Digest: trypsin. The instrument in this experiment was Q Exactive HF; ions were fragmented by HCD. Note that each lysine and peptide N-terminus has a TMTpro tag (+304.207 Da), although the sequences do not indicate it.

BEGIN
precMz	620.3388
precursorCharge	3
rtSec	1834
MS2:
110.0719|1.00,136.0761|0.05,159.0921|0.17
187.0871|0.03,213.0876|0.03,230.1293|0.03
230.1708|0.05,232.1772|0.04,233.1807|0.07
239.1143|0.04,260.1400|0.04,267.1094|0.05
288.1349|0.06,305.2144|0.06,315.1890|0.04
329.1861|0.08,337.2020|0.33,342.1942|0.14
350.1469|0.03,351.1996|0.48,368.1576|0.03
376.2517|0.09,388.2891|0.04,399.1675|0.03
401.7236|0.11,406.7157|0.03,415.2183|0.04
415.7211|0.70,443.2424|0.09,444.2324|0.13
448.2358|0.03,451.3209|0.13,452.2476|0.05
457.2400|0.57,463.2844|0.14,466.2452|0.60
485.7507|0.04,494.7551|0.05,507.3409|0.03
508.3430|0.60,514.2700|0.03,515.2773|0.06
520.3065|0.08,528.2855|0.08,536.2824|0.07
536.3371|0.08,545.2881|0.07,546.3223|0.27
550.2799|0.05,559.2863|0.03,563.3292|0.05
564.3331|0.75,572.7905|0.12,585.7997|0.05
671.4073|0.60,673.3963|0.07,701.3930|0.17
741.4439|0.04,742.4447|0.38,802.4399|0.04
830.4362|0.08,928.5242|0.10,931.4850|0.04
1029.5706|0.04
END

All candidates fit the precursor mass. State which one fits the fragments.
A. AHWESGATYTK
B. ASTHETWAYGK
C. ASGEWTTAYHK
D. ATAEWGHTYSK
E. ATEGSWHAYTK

ASTHETWAYGK, listed as B. Matching the b and y ions to the spectrum gives 3 for A, 16 for B, 4 for C, 2 for D and 3 for E.

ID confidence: secure
Matched peaks: 451.3209 is y1, 508.3430 is y2, 671.4073 is y3, 742.4447 is y4, 928.5242 is y5, 1029.5706 is y6, 376.2517 is b1, 463.2844 is b2, 564.3331 is b3, 701.3930 is b4, 351.1996 is b4^2, 830.4362 is b5, 415.7211 is b5^2, 931.4850 is b6, 466.2452 is b6^2, 559.2863 is b7^2, 546.3223 is b3-H2O, 342.1942 is b4-H2O^2, 406.7157 is b5-H2O^2, 457.2400 is b6-H2O^2, 550.2799 is b7-H2O^2, 585.7997 is b8-H2O^2, 536.3371 is a3, 673.3963 is a4, 802.4399 is a5, 239.1143 is int. TH, 260.1400 is int. TW-CO, 267.1094 is int. HE, 288.1349 is int. TW, 350.1469 is int. THE-H2O, 368.1576 is int. THE, 110.0719 is imm. H, 136.0761 is imm. Y, 159.0921 is imm. W, 305.2144 is tag ion